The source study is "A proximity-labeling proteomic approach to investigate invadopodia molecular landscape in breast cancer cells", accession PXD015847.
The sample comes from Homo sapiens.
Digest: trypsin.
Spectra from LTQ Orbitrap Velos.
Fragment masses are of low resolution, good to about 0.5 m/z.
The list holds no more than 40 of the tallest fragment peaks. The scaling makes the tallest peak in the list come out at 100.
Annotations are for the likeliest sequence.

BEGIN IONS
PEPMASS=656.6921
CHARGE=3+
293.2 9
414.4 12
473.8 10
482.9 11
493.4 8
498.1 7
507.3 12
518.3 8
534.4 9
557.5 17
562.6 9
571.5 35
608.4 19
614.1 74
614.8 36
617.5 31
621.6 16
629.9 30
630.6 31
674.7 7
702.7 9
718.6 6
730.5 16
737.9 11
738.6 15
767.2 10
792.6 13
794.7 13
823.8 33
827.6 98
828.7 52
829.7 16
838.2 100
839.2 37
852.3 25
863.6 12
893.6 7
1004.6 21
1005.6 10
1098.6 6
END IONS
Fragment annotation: y4 518.3, y5 +V 617.5, y6 +I 730.5, y7 +P 827.6, y7^2+ 414.4, y8^2+ +H 482.9, y12^2+ 702.7, y13^2+ +E 767.2, y14^2+ +L 823.8, y15^3+ +H(cam) 614.1, b6 792.6, b8 +PD 1004.6, b9^2+ +H 571.5, b9-18^2+ 562.6, y7 isotope 828.7, b8 isotope 1005.6
Peptide call: KH(cam)LEINPDHPIVETLR (confidence 30%); alternatively KHLE(cam)INPDHPIVETLR (confidence 15%); alternatively KHLEINPD(cam)HPIVETLR (confidence 10%); alternatively K(cam)HLEINPDHPIVETLR (confidence 10%)
Localization is not certain.
Precursor neutral mass: 1967.054 Da